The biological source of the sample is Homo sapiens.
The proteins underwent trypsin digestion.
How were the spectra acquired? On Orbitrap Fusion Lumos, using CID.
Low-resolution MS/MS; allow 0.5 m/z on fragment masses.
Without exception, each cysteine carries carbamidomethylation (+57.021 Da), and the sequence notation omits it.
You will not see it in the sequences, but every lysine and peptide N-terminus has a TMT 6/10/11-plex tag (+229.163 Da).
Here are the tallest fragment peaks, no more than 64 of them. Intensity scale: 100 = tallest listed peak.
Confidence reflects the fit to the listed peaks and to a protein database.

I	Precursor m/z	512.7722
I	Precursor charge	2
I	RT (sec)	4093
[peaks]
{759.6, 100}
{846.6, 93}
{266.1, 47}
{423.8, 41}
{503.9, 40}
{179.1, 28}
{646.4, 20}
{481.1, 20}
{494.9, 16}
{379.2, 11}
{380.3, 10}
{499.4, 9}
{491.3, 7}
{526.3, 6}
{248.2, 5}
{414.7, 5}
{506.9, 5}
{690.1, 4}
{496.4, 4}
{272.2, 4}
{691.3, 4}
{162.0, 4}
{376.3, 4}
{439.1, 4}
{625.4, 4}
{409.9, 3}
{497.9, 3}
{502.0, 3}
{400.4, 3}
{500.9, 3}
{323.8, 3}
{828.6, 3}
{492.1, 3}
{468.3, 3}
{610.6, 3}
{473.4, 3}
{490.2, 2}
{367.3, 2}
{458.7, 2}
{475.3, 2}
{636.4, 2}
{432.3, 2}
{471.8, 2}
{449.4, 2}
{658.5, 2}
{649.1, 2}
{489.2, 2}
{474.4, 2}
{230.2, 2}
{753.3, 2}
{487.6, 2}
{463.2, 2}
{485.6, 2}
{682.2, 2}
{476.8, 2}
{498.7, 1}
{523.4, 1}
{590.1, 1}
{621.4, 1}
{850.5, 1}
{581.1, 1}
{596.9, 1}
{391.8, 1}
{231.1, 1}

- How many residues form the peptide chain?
  Length: 7 residues.

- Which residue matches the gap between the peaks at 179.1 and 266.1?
  Subtraction gives 87.0, which matches the residue mass of serine (S) (87.0).

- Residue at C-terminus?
  Cysteine (C).

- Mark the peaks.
  179.1: y1+
248.2: y2-H2O+
266.1: y2+
379.2: y3+
400.4: b2+
499.4: b3+
503.9: parent-H2O++
526.3: y4+
625.4: y5+
646.4: b4+
759.6: b5+
828.6: b6-H2O+
846.6: b6+

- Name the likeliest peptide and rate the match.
  AVVM(ox)ISC (confidence 99%)

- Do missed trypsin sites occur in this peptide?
  None.

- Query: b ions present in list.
  b2, b3, b4, b5 and b6.

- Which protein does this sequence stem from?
  Cation-dependent mannose-6-phosphate receptor (M6PR, P20645), residues 139 to 145.

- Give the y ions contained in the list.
  y1, y2, y3, y4 and y5.